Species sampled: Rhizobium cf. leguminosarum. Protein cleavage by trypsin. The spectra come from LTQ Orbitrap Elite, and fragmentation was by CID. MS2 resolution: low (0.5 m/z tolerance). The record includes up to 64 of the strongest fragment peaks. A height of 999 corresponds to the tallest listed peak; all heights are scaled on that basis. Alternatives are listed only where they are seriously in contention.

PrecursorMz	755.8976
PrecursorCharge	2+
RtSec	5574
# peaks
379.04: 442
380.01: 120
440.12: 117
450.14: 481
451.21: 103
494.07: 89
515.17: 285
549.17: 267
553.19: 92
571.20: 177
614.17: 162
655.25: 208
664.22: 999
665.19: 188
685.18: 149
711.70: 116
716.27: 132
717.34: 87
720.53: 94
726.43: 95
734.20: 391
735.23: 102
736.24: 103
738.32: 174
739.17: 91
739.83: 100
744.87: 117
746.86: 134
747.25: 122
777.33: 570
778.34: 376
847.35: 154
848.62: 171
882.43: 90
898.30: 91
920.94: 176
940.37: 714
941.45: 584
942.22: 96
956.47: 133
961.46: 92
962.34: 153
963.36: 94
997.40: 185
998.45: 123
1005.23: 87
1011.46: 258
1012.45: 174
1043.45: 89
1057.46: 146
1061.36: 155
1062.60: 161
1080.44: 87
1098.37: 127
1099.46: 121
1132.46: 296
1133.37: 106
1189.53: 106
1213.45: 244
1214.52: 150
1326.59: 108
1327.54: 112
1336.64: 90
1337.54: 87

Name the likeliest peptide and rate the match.
AILDSAYLDVAGFR 99%

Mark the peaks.
y6 at 664.22, y8 at 940.37, y7 at 777.33, y4 at 450.14, y3 at 379.04, b7 at 734.20, b11 at 1132.46, y5 at 549.17, y9 at 1011.46, y11 at 1213.45, y6 13C at 665.19, b6 at 571.20, y9 13C at 1012.45, b10 at 1061.36, b8 at 847.35, b9 at 962.34, y11 13C at 1214.52, prec-H2O²⁺ at 746.86, b7-H2O at 716.27, y10 at 1098.37, y3 13C at 380.01, y12 13C at 1327.54, y12 at 1326.59, b11 13C at 1133.37, b12 at 1189.53, y4 13C at 451.21, b7 13C at 735.23, b9 13C at 963.36, b6-H2O at 553.19, b13 at 1336.64, b10-H2O at 1043.45, y10-H2O at 1080.44, b13 13C at 1337.54

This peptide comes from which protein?
Outer membrane protein IIIA (ropA, Q05811, Rhizobium leguminosarum), residues 119 to 132 (other genes whose proteins hold it: 5).

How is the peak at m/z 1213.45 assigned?
The m/z 1213.45 peak is y11, meaning the last 11 residues (DSAYLDVAGFR), charge 1+.